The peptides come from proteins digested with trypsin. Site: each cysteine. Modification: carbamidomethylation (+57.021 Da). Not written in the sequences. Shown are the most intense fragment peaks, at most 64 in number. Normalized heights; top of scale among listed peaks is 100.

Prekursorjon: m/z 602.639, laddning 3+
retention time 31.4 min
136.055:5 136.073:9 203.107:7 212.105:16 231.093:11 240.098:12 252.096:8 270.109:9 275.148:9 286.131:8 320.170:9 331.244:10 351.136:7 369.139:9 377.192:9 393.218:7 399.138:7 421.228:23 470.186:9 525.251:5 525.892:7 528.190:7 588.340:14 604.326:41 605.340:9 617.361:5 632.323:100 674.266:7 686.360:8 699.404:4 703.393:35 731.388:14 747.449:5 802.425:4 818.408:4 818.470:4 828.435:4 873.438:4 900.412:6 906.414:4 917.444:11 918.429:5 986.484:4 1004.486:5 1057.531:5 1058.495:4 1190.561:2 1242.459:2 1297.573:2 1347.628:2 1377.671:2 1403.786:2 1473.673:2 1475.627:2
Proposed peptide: RYTPNVADATEEQIAK, probability 99%
Modifications: none; Calculated mass: 1804.8955 Da; Share of listed intensity explained: 64%; Bonds covered: 10 of 15; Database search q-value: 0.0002; Observed mass: 1804.895 Da; Stretches of unproven order: R1-Y2, P4-N5, T10-E11, I14-K16
Peak labels: 331.244 (y3); 588.340 (y5); 818.408 (y7); 1004.486 (y9); 320.170 (b2); 421.228 (b3); 632.323 (b5); 731.388 (b6); 802.425 (b7); 917.444 (b8); 1347.628 (b12); 1475.627 (b13); 986.484 (y9-H2O); 1057.531 (y10-H2O); 1058.495 (y10-NH3); 900.412 (b8-NH3); 393.218 (a3); 604.326 (a5); 703.393 (a6); 212.105 (internal PN); 136.073 (immonium Y); 605.340 (a5+i)